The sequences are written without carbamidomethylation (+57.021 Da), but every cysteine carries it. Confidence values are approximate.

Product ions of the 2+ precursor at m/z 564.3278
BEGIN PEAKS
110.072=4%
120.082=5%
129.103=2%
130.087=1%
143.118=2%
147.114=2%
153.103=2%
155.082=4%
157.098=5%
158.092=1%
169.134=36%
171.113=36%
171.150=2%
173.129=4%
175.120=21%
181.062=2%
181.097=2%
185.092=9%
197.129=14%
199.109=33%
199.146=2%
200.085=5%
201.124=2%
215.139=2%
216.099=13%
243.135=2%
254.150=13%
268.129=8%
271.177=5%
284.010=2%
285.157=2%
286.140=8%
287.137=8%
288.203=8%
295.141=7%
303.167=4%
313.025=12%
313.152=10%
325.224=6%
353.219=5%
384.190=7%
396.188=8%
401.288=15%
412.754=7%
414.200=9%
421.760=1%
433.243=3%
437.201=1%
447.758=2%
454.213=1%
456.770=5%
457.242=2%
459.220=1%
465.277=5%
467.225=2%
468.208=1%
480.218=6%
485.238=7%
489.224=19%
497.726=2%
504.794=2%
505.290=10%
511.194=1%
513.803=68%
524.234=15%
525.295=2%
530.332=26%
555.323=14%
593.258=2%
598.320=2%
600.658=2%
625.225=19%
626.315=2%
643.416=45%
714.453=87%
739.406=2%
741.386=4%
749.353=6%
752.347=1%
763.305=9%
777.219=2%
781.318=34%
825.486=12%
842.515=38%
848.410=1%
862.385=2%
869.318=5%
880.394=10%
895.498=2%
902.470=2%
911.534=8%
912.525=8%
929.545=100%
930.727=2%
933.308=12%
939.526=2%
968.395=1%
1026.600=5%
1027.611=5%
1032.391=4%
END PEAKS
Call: TPSQALEIIR
Assignment confidence: high, 99%
Not ruled out: none in contention
Mods: none; Molecular formula: C49H86N14O16; Theoretical neutral mass: 1126.6346 Da; Matched intensity: 68%; Backbone bonds with an ion: 9 of 9; Protein: Guanidino acid hydrolase, mitochondrial (AGMAT, Q9BSE5); Order taken from the database: none
Peaks accounted for: 157.098 = internal-PS-28 | 158.092 = y1-17 | 171.113 = a2 | 175.120 = y1 | 181.097 = b2-18 | 185.092 = internal-PS | 199.109 = b2 | 215.139 = internal-LE-28 | 216.099 = internal-SQ | 243.135 = internal-LE | 268.129 = b3-18 | 271.177 = y2-17 | 286.140 = b3 | 287.137 = internal-SQA | 288.203 = y2 | 295.141 = internal-PSQ-18 | 313.152 = internal-PSQ | 384.190 = internal-PSQA | 396.188 = b4-18 | 401.288 = y3 | 412.754 = y7-18(2+) | 414.200 = b4 | 421.760 = y7(2+) | 457.242 = a5 | 465.277 = y8(2+) | 467.225 = b5-18 | 468.208 = b5-17 | 485.238 = b5 | 504.794 = y9-18(2+) | 505.290 = y9-17(2+) | 513.803 = y9(2+) | 530.332 = y4 | 555.323 = p-18(2+) | 598.320 = b6 | 626.315 = internal-PSQALE | 643.416 = y5 | 714.453 = y6 | 825.486 = y7-17 | 842.515 = y7 | 911.534 = y8-18 | 912.525 = y8-17 | 929.545 = y8 | 1026.600 = y9 | 1027.611 = y9 isotope

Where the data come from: Organism of origin: Homo sapiens. Dissociation method: HCD.